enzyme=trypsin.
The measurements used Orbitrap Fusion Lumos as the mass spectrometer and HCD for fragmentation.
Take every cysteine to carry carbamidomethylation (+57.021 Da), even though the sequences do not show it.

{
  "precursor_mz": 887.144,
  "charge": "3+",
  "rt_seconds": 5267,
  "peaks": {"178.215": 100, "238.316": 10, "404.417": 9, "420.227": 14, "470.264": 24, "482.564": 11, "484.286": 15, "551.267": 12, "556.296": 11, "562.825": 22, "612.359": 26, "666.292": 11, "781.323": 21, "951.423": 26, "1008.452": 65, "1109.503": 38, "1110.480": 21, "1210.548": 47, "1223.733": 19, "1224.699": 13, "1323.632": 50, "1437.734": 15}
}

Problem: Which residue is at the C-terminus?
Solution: Lysine, i.e. K.

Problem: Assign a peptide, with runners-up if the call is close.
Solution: IQK[+114.0429]ILATGANVILTTGGIDDMCLK
Estimated confidence: 99%

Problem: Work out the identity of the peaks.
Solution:
| m/z | ion |
|---|---|
| 420.227 | y3 |
| 551.267 | y4 |
| 666.292 | y5 |
| 781.323 | y6 |
| 951.423 | y8 |
| 1008.452 | y9 |
| 1109.503 | y10 |
| 1210.548 | y11 |
| 1323.632 | y12 |
| 484.286 | b3 |
| 562.825 | b10²⁺ |
| 1223.733 | b11 |
| 612.359 | b11²⁺ |